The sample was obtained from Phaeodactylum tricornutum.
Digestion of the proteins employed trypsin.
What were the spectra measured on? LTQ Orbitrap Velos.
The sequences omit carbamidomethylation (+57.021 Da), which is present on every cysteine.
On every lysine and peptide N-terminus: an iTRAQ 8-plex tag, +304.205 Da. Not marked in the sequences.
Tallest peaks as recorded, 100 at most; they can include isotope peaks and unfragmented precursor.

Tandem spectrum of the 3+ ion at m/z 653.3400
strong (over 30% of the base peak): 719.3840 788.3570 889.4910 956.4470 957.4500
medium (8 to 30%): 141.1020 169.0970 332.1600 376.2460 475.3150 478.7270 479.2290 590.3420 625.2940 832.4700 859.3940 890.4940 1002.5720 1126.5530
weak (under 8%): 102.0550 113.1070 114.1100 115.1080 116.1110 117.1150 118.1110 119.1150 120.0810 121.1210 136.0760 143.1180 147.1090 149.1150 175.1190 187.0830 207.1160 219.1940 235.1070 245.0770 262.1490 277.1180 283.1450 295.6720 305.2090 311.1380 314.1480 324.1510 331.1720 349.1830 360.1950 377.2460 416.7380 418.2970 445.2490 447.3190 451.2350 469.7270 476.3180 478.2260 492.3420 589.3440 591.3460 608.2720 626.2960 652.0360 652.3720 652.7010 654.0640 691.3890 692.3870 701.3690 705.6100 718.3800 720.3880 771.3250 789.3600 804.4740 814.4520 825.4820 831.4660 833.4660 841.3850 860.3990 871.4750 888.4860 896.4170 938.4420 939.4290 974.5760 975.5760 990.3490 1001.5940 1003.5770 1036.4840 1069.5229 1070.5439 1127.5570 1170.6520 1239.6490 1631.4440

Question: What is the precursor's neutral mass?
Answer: 1956.998 Da, the result of (m/z minus 1.00728) times 3.

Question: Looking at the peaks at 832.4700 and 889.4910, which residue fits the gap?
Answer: The peaks are 57.0210 apart, matching glycine (G) with residue mass 57.0215.

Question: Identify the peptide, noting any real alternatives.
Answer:
1. AVDELGLPAYFESSR (high)

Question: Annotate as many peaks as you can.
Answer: 175.1190: y1 | 262.1490: y2 | 349.1830: y3 | 478.2260: y4 | 625.2940: y5 | 788.3570: y6 | 859.3940: y7 | 956.4470: y8 | 478.7270: y8²⁺ | 1069.5229: y9 | 1126.5530: y10 | 376.2460: b1 | 475.3150: b2 | 590.3420: b3 | 719.3840: b4 | 832.4700: b5 | 889.4910: b6 | 1002.5720: b7 | 331.1720: y3-H2O | 332.1600: y3-NH3 | 608.2720: y5-NH3 | 771.3250: y6-NH3 | 841.3850: y7-H2O | 938.4420: y8-H2O | 939.4290: y8-NH3 | 469.7270: y8-H2O²⁺ | 701.3690: b4-H2O | 814.4520: b5-H2O | 871.4750: b6-H2O | 447.3190: a2 | 691.3890: a4 | 804.4740: a5 | 974.5760: a7 | 141.1020: internal-PA-CO | 169.0970: internal-PA | 235.1070: internal-AY | 245.0770: internal-DE | 277.1180: internal-FE | 283.1450: internal-YF-CO | 311.1380: internal-YF | 479.2290: internal-PAYF | 102.0550: immonium E | 136.0760: immonium Y | 113.1070: reporter | 114.1100: reporter | 115.1080: reporter | 116.1110: reporter | 117.1150: reporter | 118.1110: reporter | 119.1150: reporter | 121.1210: reporter | 377.2460: b1 M+1 | 476.3180: b2 M+1 | 591.3460: b3 M+1 | 626.2960: y5 M+1 | 692.3870: a4 M+1 | 720.3880: b4 M+1 | 789.3600: y6 M+1 | 833.4660: b5 M+1 | 860.3990: y7 M+1 | 890.4940: b6 M+1 | 957.4500: y8 M+1 | 975.5760: a7 M+1 | 1003.5770: b7 M+1 | 1127.5570: y10 M+1

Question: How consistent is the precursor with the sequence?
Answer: Calc. m/z 653.3439, error -6.0 ppm.

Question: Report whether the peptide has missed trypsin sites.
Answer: No.